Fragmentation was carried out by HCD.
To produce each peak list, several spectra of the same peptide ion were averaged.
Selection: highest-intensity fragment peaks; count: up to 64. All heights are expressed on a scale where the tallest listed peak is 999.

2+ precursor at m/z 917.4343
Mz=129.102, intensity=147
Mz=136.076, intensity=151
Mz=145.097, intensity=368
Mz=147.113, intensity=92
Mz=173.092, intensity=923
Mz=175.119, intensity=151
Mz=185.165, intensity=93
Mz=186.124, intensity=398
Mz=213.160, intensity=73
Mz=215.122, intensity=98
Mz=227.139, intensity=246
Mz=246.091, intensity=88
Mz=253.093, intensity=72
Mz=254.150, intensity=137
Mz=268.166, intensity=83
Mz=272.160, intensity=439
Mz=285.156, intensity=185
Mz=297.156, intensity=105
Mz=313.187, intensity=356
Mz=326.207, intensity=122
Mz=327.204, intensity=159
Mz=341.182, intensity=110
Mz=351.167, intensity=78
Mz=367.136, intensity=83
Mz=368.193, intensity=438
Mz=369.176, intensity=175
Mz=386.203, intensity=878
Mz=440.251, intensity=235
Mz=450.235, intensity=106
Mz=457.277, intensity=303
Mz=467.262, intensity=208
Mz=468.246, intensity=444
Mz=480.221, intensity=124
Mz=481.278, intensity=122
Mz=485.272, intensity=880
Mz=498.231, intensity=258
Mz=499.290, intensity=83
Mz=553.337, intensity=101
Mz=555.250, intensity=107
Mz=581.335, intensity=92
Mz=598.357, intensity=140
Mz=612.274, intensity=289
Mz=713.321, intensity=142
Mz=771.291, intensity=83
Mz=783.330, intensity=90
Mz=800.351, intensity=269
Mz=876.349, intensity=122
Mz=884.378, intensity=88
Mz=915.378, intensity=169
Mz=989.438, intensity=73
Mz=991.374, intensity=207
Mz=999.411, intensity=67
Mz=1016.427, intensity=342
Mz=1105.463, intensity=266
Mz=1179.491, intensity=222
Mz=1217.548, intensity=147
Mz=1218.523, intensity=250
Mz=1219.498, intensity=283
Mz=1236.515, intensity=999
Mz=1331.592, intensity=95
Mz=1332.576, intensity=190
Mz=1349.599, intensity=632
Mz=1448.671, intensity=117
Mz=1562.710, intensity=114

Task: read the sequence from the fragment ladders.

Precursor m/z 917.4343, charge 2+, neutral mass 1832.854 Da.

y series, C-terminal end first, starting from the mass of water plus a proton (19.018):
y 498.231: +479.213 = a gap (residues unknown)
y 555.250: +57.019 = G
y 612.274: +57.024 = G
y 713.321: +101.047 = T
y 800.351: +87.030 = S
y 915.378: +115.027 = D
y 1016.427: +101.049 = T
y 1179.491: +163.064 = Y
y 1236.515: +57.024 = G
y 1349.599: +113.084 = L/I
y 1448.671: +99.072 = V
y 1562.710: +114.039 = N
From the last y ion to the whole peptide (MH+): 271.15 = a gap (residues unknown)

b ladder (N-terminus first), start = proton (1.007):
b2 173.092: +172.085 = a gap consistent with A + T
b3 272.160: +99.068 = V
b4 386.203: +114.043 = N
b5 485.272: +99.069 = V
b6 598.357: +113.085 = L/I

So far the sequence reads <172.085>VNVLGYTDSTGG<479.213>, with masses in place of the unread parts. Any L could be I.

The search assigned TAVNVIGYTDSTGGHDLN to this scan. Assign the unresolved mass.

- TA: calculated 172.085, observed 172.085
- HDLN: calculated 479.213, observed 479.213
The peptide's calculated mass is 1832.854 Da.

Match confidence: 0.99
What each peak is: 136.076: immonium Y, 145.097: a2, 173.092: b2, 185.165: int(VI-CO), 213.160: int(VI), 253.093: int(HD), 254.150: b3-H2O, 272.160: b3, 285.156: int(AVN), 313.187: int(VNV), 327.204: int(NVI), 367.136: int(GGHD), 368.193: b4-H2O, 369.176: b4-NH3, 386.203: b4, 457.277: a5, 467.262: b5-H2O, 468.246: b5-NH3, 480.221: y4-H2O, 485.272: b5, 498.231: y4, 555.250: y5, 581.335: b6-NH3, 598.357: b6, 612.274: y6, 713.321: y7, 783.330: y8-NH3, 800.351: y8, 915.378: y9, 1016.427: y10, 1179.491: y11, 1236.515: y12, 1331.592: y13-H2O, 1332.576: y13-NH3, 1349.599: y13, 1448.671: y14, 1562.710: y15